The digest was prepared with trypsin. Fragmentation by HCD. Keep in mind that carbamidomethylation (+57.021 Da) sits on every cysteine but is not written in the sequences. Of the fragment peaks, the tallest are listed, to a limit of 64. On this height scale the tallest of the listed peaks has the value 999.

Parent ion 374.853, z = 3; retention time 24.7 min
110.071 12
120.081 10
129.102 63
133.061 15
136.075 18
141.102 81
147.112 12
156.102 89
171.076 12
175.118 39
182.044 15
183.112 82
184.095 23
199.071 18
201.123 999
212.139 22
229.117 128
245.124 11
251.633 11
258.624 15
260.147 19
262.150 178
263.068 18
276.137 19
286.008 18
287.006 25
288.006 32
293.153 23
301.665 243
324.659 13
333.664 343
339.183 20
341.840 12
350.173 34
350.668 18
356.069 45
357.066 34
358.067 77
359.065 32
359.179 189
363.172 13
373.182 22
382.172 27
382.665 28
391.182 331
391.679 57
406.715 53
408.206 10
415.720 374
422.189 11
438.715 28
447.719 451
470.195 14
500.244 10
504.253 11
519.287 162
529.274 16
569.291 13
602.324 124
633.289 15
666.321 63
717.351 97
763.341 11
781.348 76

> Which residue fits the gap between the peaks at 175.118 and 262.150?
With a residue mass of 87.032, serine (S) matches the gap of 87.032.

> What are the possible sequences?
DILDM(+15.99)KESR [0.99]

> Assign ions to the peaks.
y1	175.118
y2	262.150
y4	519.287
y4 2+	260.147
y5	666.321
y5 2+	333.664
y6	781.348
y7 2+	447.719
b2	229.117
y2-NH3	245.124
y3-H2O	373.182
y4-NH3 2+	251.633
y5-CH4SO	602.324
y5-CH4SO 2+	301.665
y5-H2O 2+	324.659
y6-CH4SO	717.351
y6-H2O	763.341
y6-H2O 2+	382.172
y6-NH3 2+	382.665
y7-CH4SO 2+	415.720
y7-H2O 2+	438.715
a2	201.123
int DM(+15.99)	263.068
int M(+15.99)K	276.137

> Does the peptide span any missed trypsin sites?
1 in total, after K6.